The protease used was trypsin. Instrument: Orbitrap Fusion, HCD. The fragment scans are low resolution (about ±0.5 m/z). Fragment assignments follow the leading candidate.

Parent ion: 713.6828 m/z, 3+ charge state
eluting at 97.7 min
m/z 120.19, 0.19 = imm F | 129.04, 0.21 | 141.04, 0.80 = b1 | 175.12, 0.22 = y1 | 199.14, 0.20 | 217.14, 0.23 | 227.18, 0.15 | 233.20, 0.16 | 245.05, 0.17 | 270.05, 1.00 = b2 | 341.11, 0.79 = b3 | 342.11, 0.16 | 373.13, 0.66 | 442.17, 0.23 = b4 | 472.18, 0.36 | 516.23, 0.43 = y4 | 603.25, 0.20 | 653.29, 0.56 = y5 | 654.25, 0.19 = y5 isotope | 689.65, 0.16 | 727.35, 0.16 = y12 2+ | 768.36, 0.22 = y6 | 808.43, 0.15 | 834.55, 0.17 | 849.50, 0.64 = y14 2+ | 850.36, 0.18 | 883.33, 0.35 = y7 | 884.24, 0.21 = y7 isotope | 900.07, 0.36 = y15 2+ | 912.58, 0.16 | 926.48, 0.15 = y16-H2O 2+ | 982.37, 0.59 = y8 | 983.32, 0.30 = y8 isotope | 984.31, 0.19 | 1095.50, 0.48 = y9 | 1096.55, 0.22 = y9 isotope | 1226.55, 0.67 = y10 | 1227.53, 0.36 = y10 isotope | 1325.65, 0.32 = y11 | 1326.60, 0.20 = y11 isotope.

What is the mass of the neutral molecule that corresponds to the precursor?
Mass (neutral) 2138.027 Da, computed as (m/z − 1.00728) × 3.

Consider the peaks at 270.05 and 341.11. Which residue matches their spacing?
A gap of 71.06 fits alanine (A), residue mass 71.04.

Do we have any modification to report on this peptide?
Yes. To be listed: carbamylation on the N-terminus.

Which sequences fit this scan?
[+43.0058]-PEATPFQVMIVDDHPLMR
Assignment confidence: probable

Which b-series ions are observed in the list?
b1, b2, b3 and b4.

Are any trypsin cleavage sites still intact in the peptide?
No, none.

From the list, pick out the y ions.
y1, y4, y5, y6, y7, y8, y9, y10, y11, y12, y14 and y15.